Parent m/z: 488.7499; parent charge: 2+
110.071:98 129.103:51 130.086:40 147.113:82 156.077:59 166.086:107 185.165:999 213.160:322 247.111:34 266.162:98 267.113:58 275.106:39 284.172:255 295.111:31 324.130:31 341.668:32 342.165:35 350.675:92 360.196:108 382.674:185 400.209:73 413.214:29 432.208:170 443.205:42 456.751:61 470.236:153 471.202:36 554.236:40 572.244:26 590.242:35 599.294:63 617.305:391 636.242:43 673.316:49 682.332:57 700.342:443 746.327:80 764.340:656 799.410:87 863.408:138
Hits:
1) LVM(+15.99)FGEHK 99%
Formula: C44H69N11O12S
Calculated mass: 975.4848 Da
Error: +0.5 ppm
Bond coverage: 7 of 7
Protein: Vitellogenin (RvY_01073-1, A0A1D1UL42)
Protein positions: 1616-1623
Species: Ramazzottius varieornatus
Neutral mass: 975.485 Da
Stretches of unproven order: none
Fragment assignments:
110.071 98 imm(H)
129.103 51 y1-H2O+
130.086 40 y1-NH3+
147.113 82 y1+
156.077 59 ?
166.086 107 ?
185.165 999 a2+
213.160 322 b2+
247.111 34 int. VM(+15.99)
266.162 98 y2-H2O+
267.113 58 ?
275.106 39 ?
284.172 255 y2+
295.111 31 int. M(+15.99)F
324.130 31 int. GEH
341.668 32 ?
342.165 35 ?
350.675 92 y6-CH4SO++
360.196 108 b3+
382.674 185 y6++
400.209 73 y7-CH4SO++
413.214 29 y3+
432.208 170 y7++
443.205 42 ?
456.751 61 p-CH4SO++
470.236 153 y4+
471.202 36 int. FGEH
554.236 40 ?
572.244 26 ?
590.242 35 ?
599.294 63 y5-H2O+
617.305 391 y5+
636.242 43 ?
673.316 49 ?
682.332 57 ?
700.342 443 y6-CH4SO+
746.327 80 y6-H2O+
764.340 656 y6+
799.410 87 y7-CH4SO+
863.408 138 y7+

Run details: Species in the dataset: Ramazzottius varieornatus and Hypsibius exemplaris. Sample details: material: storage cells; treatment: starved 48 h. The sample was digested using trypsin. Fragmentation: HCD; instrument: Orbitrap Exploris 480.